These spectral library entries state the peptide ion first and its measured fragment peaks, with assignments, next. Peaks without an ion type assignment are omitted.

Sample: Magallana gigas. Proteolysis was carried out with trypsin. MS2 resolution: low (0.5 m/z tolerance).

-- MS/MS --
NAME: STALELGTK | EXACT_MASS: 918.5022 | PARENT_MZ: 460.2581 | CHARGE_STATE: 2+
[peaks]
- 171.1 2 b2-H2O
- 189.1 7 b2
- 242.2 5 b3-H2O
- 260.2 3 b3
- 305.3 2 y3
- 373.4 3 b4
- 418.4 4 y4
- 451.4 100 precursor-H2O^2
- 502.3 2 b5
- 547.3 9 y5
- 548.4 3 y5 13C
- 615.4 3 b6
- 660.4 13 y6
- 661.4 6 y6 13C
- 731.5 36 y7
- 732.5 8 y7 13C
Confidence: 99%

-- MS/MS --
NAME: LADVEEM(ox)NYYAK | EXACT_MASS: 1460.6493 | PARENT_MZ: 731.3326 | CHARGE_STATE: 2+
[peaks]
- 300.2 10 b3
- 371.3 8 a4
- 381.3 9 y3 or b4-H2O
- 399.3 6 b4
- 528.2 6 b5
- 544.3 6 y4
- 639.3 14 b6-H2O or y10^2
- 657.3 7 b6
- 658.4 11 y5
- 659.5 4 y5 13C
- 722.0 100 precursor-H2O^2
- 805.4 16 y6
- 806.4 6 y6 13C
- 934.4 30 y7
- 935.4 10 y7 13C
- 1046.5 23 y8-NH3
- 1063.4 47 y8
- 1081.4 7 b9
- 1162.5 8 y9
- 1244.6 5 b10
- 1245.6 4 b10 13C
- 1277.5 12 y10
- 1278.5 4 y10 13C
- 1315.5 4 b11
Confidence: 99%

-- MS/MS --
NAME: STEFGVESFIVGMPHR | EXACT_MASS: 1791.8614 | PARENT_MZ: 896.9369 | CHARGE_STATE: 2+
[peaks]
- 409.3 58 y3
- 540.3 23 y4
- 597.3 100 y5
- 598.4 18 y5 13C
- 603.3 9 b6-H2O
- 621.3 8 b6
- 664.8 7 y12^2
- 696.4 60 y6
- 697.4 17 y6 13C
- 732.4 10 b7-H2O
- 738.6 32 y13^2
- 809.5 30 y7
- 810.5 16 y7 13C
- 956.5 21 y8
- 966.5 8 b9-H2O
- 1043.5 40 y9
- 1044.5 17 y9 13C
- 1097.5 12 b10
- 1172.6 56 y10
- 1173.5 31 y10 13C
- 1178.5 11 b11-H2O
- 1196.5 16 b11
- 1197.7 8 b11 13C
- 1235.6 10 b12-H2O
- 1253.5 11 b12
- 1271.6 10 y11
- 1272.6 7 y11 13C
- 1328.7 17 y12
- 1329.7 10 y12 13C
- 1366.6 13 b13-H2O
- 1367.6 7 b13-H2O 13C
- 1384.6 20 b13
- 1385.6 11 b13 13C
Confidence: 99%